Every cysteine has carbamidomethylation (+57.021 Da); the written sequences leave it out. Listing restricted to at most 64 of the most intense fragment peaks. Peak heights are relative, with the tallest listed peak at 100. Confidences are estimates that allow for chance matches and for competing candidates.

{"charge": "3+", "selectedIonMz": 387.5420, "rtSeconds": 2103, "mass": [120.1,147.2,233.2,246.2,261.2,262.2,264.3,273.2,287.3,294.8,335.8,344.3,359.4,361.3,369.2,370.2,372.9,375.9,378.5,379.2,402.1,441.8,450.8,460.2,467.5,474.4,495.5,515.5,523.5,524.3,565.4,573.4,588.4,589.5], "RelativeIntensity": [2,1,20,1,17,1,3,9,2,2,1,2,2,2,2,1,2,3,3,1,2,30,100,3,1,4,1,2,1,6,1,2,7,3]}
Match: SKDEINDLVK
Probability correct: 99%
Elemental formula: C49H85N13O19 | Explained intensity: 10% | Bonds covered: 4 of 9 | Source protein: Pyrroline-5-carboxylate reductase (proC, Q99TZ0) | Organism: Staphylococcus aureus | Observed mass: 1159.604 Da
Interpreted peaks: 287.3 (b5^2), 359.4 (y3), 460.2 (b4), 474.4 (y4), 573.4 (b5), 588.4 (y5), 589.5 (y5 M+1)

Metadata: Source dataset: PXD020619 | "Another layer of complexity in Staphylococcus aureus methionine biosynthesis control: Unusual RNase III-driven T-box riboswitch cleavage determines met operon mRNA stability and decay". This one is from Staphylococcus aureus subsp. aureus str. Newman. Conditions of this sample: strain: Newman; material: cells; medium: chemically defined medium without methionine; treatment: methionine addition after methionine deprivation; dose: 10 mM methionine; time: 240 min after methionine addition; method: Orbitrap Elite, label-free. Protease for the digest: trypsin. Fragmentation = CID. MS2 resolution: low (0.5 m/z tolerance).